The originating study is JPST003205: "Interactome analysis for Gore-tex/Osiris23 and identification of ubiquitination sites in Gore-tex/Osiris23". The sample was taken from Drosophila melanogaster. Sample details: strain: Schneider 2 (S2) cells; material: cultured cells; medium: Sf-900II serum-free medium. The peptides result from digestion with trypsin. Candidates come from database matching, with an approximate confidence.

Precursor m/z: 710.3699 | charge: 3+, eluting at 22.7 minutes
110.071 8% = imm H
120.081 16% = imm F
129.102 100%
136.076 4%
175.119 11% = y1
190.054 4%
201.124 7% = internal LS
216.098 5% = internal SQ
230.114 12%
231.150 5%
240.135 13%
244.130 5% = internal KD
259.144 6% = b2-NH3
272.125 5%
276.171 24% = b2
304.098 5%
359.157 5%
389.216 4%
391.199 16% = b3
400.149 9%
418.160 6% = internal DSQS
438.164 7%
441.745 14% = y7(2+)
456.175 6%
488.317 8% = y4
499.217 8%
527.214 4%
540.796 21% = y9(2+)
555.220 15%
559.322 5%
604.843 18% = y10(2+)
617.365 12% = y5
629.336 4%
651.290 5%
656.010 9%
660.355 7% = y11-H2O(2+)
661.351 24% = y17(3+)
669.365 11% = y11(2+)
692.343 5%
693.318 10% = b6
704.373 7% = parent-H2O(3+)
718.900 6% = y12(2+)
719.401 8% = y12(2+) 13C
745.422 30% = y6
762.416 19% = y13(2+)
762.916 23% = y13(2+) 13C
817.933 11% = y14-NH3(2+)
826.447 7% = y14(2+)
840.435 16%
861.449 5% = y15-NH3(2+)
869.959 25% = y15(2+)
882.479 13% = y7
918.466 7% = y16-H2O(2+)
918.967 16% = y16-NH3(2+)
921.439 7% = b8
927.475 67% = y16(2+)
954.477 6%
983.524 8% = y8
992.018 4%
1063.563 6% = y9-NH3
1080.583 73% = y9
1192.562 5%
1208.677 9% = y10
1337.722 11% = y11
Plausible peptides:
#1 FKDSQSVEKPTHQELSLR [99%]
Molecular formula: C92H149N27O31
Monoisotopic mass: 2128.0913 Da
Error: -1.6 ppm
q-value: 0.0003
Protein: Eukaryotic translation initiation factor 4G1, isoform B (eIF4G1, A8DZ29)
Protein's organism: Drosophila melanogaster
Residues whose order the peaks leave open: L15-L17